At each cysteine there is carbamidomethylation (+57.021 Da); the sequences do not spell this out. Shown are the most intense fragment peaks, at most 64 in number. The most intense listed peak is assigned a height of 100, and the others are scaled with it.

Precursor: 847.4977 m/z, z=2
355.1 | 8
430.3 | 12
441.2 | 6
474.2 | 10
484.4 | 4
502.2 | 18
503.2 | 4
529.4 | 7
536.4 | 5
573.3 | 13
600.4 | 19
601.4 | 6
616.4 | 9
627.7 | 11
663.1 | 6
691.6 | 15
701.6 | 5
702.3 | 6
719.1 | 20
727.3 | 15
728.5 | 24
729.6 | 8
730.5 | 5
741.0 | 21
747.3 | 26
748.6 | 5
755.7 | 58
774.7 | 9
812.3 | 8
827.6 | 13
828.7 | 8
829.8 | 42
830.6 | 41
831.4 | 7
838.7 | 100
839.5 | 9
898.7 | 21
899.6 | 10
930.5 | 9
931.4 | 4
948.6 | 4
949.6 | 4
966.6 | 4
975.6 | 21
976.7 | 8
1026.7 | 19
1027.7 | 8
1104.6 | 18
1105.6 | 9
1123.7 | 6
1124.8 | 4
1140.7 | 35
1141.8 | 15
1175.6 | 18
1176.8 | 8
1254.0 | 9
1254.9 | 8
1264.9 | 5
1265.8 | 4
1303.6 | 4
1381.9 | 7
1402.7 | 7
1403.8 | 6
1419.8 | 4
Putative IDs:
1) AIGAGALNQAVKAVAIAR - 0.99
Modifications: none | Formula: C74H132N24O21 | Calculated monoisotopic mass: 1692.9999 Da | Share of listed intensity explained: 56% | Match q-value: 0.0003 | Source protein: Stage V sporulation protein S (spoVS, P45693) | Location: 33-50 | Neutral mass: 1692.981 Da | Residues the ladder does not order: A15-R18
Matched peaks:
355.1 | 8 unassigned
430.3 | 12 y4
441.2 | 6 b6
474.2 | 10 unassigned
484.4 | 4 unassigned
502.2 | 18 unassigned
503.2 | 4 unassigned
529.4 | 7 y5
536.4 | 5 b7-18
573.3 | 13 unassigned
600.4 | 19 y6
601.4 | 6 y6 isotope
616.4 | 9 unassigned
627.7 | 11 y12^2+
663.1 | 6 y13^2+
691.6 | 15 y14^2+
701.6 | 5 unassigned
702.3 | 6 unassigned
719.1 | 20 unassigned
727.3 | 15 y15^2+
728.5 | 24 y7
729.6 | 8 y7 isotope
730.5 | 5 unassigned
741.0 | 21 unassigned
747.3 | 26 unassigned
748.6 | 5 unassigned
755.7 | 58 y16^2+
774.7 | 9 unassigned
812.3 | 8 y17^2+
827.6 | 13 y8
828.7 | 8 y8 isotope
829.8 | 42 unassigned
830.6 | 41 unassigned
831.4 | 7 unassigned
838.7 | 100 precursor-18^2+
839.5 | 9 unassigned
898.7 | 21 y9
899.6 | 10 y9 isotope
930.5 | 9 unassigned
931.4 | 4 unassigned
948.6 | 4 b11-18
949.6 | 4 b11-17
966.6 | 4 b11
975.6 | 21 unassigned
976.7 | 8 unassigned
1026.7 | 19 y10
1027.7 | 8 y10 isotope
1104.6 | 18 unassigned
1105.6 | 9 unassigned
1123.7 | 6 y11-17
1124.8 | 4 y11-17 isotope
1140.7 | 35 y11
1141.8 | 15 y11 isotope
1175.6 | 18 unassigned
1176.8 | 8 unassigned
1254.0 | 9 y12
1254.9 | 8 y12 isotope
1264.9 | 5 b14
1265.8 | 4 b14 isotope
1303.6 | 4 unassigned
1381.9 | 7 y14
1402.7 | 7 unassigned
1403.8 | 6 unassigned
1419.8 | 4 unassigned

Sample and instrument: The sample was prepared from Bacillus subtilis subsp. subtilis str. 168. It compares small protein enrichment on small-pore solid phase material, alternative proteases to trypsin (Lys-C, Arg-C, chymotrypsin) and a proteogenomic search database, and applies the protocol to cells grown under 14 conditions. Conditions of this sample: strain: 168 trp+; material: cells (intracellular proteins); extract: Arg-C digest; method: LTQ Orbitrap Elite, CID. Cleavage enzyme: trypsin. The fragmentation method was CID. Fragment tolerance: 0.5 m/z.